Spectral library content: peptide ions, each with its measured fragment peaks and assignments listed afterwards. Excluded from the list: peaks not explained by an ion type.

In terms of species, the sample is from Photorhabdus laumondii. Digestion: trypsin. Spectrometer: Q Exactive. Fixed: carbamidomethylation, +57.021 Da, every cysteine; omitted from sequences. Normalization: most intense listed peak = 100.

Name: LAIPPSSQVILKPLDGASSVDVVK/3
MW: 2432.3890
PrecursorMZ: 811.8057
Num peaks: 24
183.1494 7 int(IP-CO)
185.1286 33 b2+
211.1441 6 int(IP)
246.1813 5 y2+
282.1810 3 int(AIP)
298.2126 7 b3+
345.2499 5 y3+
497.2356 4 int(PPSSQ)
499.2541 3 int(PSSQV)
593.8198 18 y12++
596.3045 12 int(PPSSQV)
657.8686 4 y13++
712.7360 100 y21+++
733.4124 5 y7+
861.4682 16 y9+
971.5510 4 y19++
976.4949 13 y10+
1020.0751 18 y20++
1059.5991 4 y21-H2O++
1068.6019 69 y21++
1089.5775 4 y11+
1186.6329 34 y12+
1314.7281 5 y13+
1427.8143 4 y14+
Confidence in the match: confident

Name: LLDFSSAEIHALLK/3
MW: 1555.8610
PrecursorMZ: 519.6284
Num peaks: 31
110.0717 5 imm H
120.0811 33 imm F
129.1024 9 y1-H2O+
130.0865 11 y1-NH3+
147.1129 19 y1+
199.1806 100 a2+
207.1131 6 int(FS-CO)
217.0979 5 int(FS-H2O)
227.1755 26 b2+
229.1183 10 int(LD)
235.1078 82 int(FS)
260.1971 11 y2+
263.1027 28 int(DF)
322.1876 5 int(IHA)
332.1241 8 int(DFS-H2O)
342.2025 11 b3+
350.1356 7 int(DFS)
373.2805 6 y3+
435.2728 6 int(IHAL)
444.3188 14 y4+
447.7744 7 y8++
491.2904 13 y9++
534.8063 22 y10++
581.3776 21 y5+
608.3423 10 y11++
665.8550 14 y12++
694.4626 15 y6+
823.5033 20 y7+
894.5402 21 y8+
981.5731 25 y9+
1068.6053 35 y10+
Confidence in the match: confident

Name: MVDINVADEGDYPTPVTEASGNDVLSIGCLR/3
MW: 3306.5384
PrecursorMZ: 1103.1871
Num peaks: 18
498.2541 19 int(PVTEA)
505.2557 100 y4+
573.2736 21 b5+
618.3405 32 y5+
672.3395 33 b6+
705.3721 89 y6+
818.4565 67 y7+
894.4537 25 y17++
917.5270 26 y8+
1032.5551 20 y9+
1146.5985 19 y10+
1203.6171 60 y11+
1290.6522 68 y12+
1322.5586 23 b12+
1361.6847 40 y13+
1490.7314 21 y14+
1591.7794 30 y15+
1787.8979 25 y17+
Confidence in the match: confident

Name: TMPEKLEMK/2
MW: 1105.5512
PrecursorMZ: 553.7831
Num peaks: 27
84.0452 2 imm E-H2O
84.0815 10 imm K-NH3
86.0972 5 imm L/I
104.0533 5 imm M
129.1025 18 y1-H2O+
130.0866 5 y1-NH3+
147.1129 11 y1+
199.1078 6 int(PE-CO)
205.1008 96 a2+
227.1028 10 int(PE)
233.0956 19 b2+
278.1534 16 y2+
355.1982 9 int(PEK)
371.2303 2 int(EKL)
389.1795 2 y3-H2O+
407.1962 3 y3+
428.7340 7 y7-H2O++
437.7390 100 y7++
468.2822 7 int(PEKL)
503.2576 5 y8++
520.2804 8 y4+
597.3246 17 int(PEKLE)
648.3760 14 y5+
728.3644 13 int(PEKLEM)
777.4184 11 y6+
856.4662 4 y7-H2O+
874.4706 80 y7+
Confidence in the match: confident

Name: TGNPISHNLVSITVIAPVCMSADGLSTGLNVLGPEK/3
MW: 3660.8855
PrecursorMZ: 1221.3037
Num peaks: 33
357.1586 23 int(PVC)
373.2090 23 y3+
430.2305 72 y4+
543.3162 32 y5+
608.3289 13 b12-H2O++
658.8525 88 b13-H2O++
667.8575 32 b13++
708.3866 40 b14-H2O++
756.4260 24 y7+
926.5320 39 y9+
934.4756 27 b9+
1023.0098 31 y20++
1027.5797 34 y10+
1033.5448 68 b10+
1058.5284 17 y21++
1114.6124 82 y11+
1120.5769 15 b11+
1227.6964 15 y12+
1233.6608 24 b12+
1284.7164 60 y13+
1316.6971 21 b13-H2O+
1334.7124 18 b13+
1399.7482 48 y14+
1415.7670 25 b14-H2O+
1433.7817 30 b14+
1470.7794 26 y15+
1546.8627 69 b15+
1557.8140 39 y16+
1617.8992 98 b16+
1688.8481 17 y17+
1848.8873 23 y18+
2045.0201 100 y20+
2116.0562 33 y21+
Confidence in the match: confident